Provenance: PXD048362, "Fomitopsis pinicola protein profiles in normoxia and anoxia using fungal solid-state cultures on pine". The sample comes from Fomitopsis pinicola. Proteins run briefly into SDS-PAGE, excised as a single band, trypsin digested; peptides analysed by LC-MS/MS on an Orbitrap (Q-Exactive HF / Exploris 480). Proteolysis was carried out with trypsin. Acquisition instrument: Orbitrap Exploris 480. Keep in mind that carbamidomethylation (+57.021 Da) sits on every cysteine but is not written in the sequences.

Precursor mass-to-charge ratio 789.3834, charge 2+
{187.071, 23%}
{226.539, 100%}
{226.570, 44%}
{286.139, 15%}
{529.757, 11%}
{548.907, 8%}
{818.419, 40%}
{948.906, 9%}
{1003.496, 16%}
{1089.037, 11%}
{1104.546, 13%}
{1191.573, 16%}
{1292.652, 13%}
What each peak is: 818.419 [y7]; 187.071 [b2]; 1191.573 [y11]; 1003.496 [y9]; 286.139 [b3]; 1104.546 [y10]
Match: DAVTSTGQPFWSGPK
Estimated probability: 0.90
Runners-up: -
Mods: none; Elemental formula: C71H104N18O23; Monoisotopic mass: 1576.7522 Da; Error: +0.0 ppm; Explained intensity: 39%; Bonds covered: 6 of 14; Neutral mass: 1576.752 Da; Residues the ladder does not order: D1-A2, G7-Q8, P9-K15